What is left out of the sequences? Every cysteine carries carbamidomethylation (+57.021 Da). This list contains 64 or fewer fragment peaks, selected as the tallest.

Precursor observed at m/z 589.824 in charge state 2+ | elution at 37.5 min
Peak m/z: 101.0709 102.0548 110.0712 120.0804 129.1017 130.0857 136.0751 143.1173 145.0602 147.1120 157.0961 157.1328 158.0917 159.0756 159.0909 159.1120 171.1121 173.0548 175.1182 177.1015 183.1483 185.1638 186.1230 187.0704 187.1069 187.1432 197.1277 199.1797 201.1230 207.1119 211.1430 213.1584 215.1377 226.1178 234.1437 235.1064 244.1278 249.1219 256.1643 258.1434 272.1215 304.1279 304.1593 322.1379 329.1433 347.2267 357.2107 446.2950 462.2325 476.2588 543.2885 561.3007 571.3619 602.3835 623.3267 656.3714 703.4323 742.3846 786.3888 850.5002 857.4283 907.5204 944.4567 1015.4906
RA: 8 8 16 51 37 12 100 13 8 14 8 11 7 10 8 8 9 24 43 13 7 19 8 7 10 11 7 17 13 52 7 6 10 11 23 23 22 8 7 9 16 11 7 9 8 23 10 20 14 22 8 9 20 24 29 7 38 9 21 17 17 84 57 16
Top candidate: DGVGFTGVVLSK
Estimated confidence: 99%
Cleavages seen: 9 of 11 | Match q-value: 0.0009 | Order taken from the database: D1-G2, G7-V8
Assignments:
120.0804: imm(F)
129.1017: y1-H2O
130.0857: y1-NH3
145.0602: a2
147.1120: y1
173.0548: b2
234.1437: y2
244.1278: a3
256.1643: int. GVV
258.1434: int. TGV
272.1215: b3
329.1433: b4
347.2267: y3
357.2107: int. TGVV
446.2950: y4
602.3835: y6
703.4323: y7
850.5002: y8
907.5204: y9

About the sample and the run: The sample: organism: Homo sapiens; material: ancient dental calculus; protein fraction: insoluble (GuHCl). Digestion enzyme: trypsin.